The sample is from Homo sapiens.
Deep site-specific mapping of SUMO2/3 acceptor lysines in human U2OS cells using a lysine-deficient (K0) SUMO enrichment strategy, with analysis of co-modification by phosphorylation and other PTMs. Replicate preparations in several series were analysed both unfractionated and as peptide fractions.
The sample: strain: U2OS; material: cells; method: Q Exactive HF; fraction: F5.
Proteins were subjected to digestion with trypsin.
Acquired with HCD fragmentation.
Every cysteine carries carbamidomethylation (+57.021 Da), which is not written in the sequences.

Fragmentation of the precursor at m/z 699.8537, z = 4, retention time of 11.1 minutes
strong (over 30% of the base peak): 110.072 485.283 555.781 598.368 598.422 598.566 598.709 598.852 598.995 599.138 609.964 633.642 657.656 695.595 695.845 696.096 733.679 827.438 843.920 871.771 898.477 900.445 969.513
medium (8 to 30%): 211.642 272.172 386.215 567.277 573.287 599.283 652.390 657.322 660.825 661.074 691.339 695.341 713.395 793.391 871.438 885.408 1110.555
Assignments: 272.172 is y(2) | 386.215 is y(3) | 485.283 is y(4) | 598.368 is y(5) | 713.395 is y(6) | 827.438 is y(7) | 898.477 is y(8) | 969.513 is y(9) | 843.920 is y(16)^2 | 871.438 is y(24)^3 | 900.445 is y(25)^3 | 885.408 is b(8) | 1110.555 is b(10) | 555.781 is b(10)^2 | 793.391 is b(15)^2 | 567.277 is b(16)^3 | 609.964 is b(17)^3 | 633.642 is b(18)^3 | 657.322 is b(19)^3 | 695.341 is b(20)^3 | 733.679 is b(21)^3 | 695.595 is precursor-17^4 | 110.072 is Imm-H | 657.656 is b(19)^3 iso1 | 695.845 is precursor-17^4 iso1 | 696.096 is precursor-17^4 iso2 | 871.771 is y(24)^3 iso1
Interpretation: PSGQTEREPKPGPSHNQAANDIVNPR
Reliability: near certain
PTMs: none; Backbone bonds with an ion: 14 of 25; Protein's organism: Homo sapiens; Observed mass: 2795.386 Da; Stretches of unproven order: G3-E8, P9-K10, P11-H15, P25-R26